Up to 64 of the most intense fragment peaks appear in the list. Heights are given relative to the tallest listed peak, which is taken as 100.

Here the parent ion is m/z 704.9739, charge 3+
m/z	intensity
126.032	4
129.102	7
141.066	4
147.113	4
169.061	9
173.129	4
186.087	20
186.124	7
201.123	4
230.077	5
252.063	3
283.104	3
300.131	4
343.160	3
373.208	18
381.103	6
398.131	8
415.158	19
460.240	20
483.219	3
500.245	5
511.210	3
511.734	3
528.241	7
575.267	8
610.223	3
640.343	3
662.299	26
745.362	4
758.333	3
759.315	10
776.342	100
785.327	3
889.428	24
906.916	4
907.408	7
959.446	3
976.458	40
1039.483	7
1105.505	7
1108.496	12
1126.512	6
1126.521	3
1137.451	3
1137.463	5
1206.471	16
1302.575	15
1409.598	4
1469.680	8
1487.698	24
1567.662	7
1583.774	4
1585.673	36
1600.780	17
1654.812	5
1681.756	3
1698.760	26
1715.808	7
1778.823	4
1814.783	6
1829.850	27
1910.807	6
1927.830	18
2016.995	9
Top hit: ANNDIGKS(+79.97)QESINSDSPEK
Posterior probability: 0.99
Not ruled out: none in contention
Modifications: phosphorylation on S8; Chemical formula: C81H134N25O39P; Monoisotopic mass: 2111.9008 Da; Error: -0.5 ppm; Protein match: Kinectin-like (A0A913YVC4); Protein positions: 986-1004; Protein's organism: Exaiptasia diaphana; Observed mass: 2111.900 Da; Order not shown by the fragments: A1-N2, G6-Q9, P17-E18
Peak labels: y7 = 776.342; y9 = 976.458; y14 = 1585.673; y17-H3PO4 = 1829.850; y6 = 662.299; y15 = 1698.760; y14-H3PO4 = 1487.698; y8 = 889.428; b2 = 186.087; y4 = 460.240; b4 = 415.158; y17 = 1927.830; y3 = 373.208; y15-H3PO4 = 1600.780; b11-H2O = 1206.471; y12-H3PO4 = 1302.575; y7-NH3 = 759.315; b2-NH3 = 169.061; b4-NH3 = 398.131; y5 = 575.267; y10 = 1105.505; int(GK) = 186.124; b5 = 528.241; b10-H3PO4 = 1039.483; y1-H2O = 129.102; y16-H3PO4 = 1715.808; y14-H2O = 1567.662; y17-NH3 = 1910.807; b11-H3PO4 = 1126.512; a5 = 500.245; b10 = 1137.463; int(ND) = 230.077; int(SI-CO) = 173.129; y1 = 147.113; b3 = 300.131; int(SI) = 201.123; y7-H2O = 758.333; int(NDI) = 343.160; b5-NH3 = 511.210; b3-NH3 = 283.104

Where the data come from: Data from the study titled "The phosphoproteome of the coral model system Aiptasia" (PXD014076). Species: Exaiptasia diaphana. Conditions of this sample: material: whole anemones; extract: TiO2 phosphopeptide enrichment after high pH fractionation. Digestion was done with trypsin. Note that fragments of known charge are reported as if singly charged.